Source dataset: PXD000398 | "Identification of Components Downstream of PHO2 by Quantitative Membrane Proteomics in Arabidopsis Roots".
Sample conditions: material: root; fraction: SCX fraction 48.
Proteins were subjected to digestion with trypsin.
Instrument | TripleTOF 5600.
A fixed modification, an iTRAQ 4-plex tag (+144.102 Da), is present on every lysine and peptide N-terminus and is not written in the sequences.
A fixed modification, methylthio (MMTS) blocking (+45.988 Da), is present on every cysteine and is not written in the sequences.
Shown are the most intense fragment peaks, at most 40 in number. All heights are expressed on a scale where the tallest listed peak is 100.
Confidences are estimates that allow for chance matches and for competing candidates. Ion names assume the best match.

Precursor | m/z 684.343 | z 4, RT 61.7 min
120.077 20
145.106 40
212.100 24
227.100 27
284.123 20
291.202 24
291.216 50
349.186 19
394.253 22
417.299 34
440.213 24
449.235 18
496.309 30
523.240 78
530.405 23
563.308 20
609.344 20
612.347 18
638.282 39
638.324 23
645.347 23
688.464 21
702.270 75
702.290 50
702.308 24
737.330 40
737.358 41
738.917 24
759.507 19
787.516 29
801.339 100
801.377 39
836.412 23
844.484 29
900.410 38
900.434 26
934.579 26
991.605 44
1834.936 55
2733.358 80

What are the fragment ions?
[(291.216, "y1"), (440.213, "y2"), (702.270, "y4"), (801.339, "y5"), (900.410, "y6"), (417.299, "b1"), (787.516, "b4"), (394.253, "b4++"), (934.579, "b5"), (991.605, "b6"), (496.309, "b6++"), (609.344, "b8++"), (738.917, "b11++"), (1834.936, "b14"), (212.100, "y2-NH3++"), (836.412, "y6-CH4SO"), (688.464, "a3"), (759.507, "a4"), (284.123, "GPE internal")]

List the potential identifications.
KIWAFGPETTGPNM(ox)VVDM(ox)CK
Posterior probability: 0.99

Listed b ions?
b1, b4, b5, b6, b8, b11 and b14.